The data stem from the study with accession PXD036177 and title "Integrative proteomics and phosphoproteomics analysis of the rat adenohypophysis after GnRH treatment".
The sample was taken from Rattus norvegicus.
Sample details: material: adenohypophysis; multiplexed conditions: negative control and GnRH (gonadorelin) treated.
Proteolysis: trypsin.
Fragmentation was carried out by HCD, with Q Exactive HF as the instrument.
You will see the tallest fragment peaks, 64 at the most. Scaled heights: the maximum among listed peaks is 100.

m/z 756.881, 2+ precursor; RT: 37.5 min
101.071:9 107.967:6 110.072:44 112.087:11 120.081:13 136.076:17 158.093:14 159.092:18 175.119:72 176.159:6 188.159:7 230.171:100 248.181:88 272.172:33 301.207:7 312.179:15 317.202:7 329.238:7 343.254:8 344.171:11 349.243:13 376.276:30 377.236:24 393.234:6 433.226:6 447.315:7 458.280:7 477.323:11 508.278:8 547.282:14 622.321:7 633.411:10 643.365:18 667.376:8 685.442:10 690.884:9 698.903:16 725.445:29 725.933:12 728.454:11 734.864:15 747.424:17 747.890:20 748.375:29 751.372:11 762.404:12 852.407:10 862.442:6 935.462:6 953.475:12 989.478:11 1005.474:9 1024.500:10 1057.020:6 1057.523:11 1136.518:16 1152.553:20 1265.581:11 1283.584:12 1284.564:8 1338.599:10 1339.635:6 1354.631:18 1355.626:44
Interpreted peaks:
101.071 → imm. Q
112.087 → imm. R-NH3
120.081 → imm. F
158.093 → y1-NH3
159.092 → imm. W
175.119 → y1
230.171 → cleaved tag
344.171 → y2-NH3
349.243 → a1
377.236 → b1
508.278 → b2
622.321 → b3
748.375 → parent-NH3++
751.372 → b4
762.404 → y6
852.407 → b5
935.462 → b6-H2O
953.475 → b6
1005.474 → y8
1024.500 → b7
1136.518 → y9
1152.553 → b8
Candidate peptides:
  [TMT6plex]-FMNETTAQWR [0.99]
Elemental formula: C64[13C]4H102N17[15N]O19S
Calculated mass: 1511.7394 Da
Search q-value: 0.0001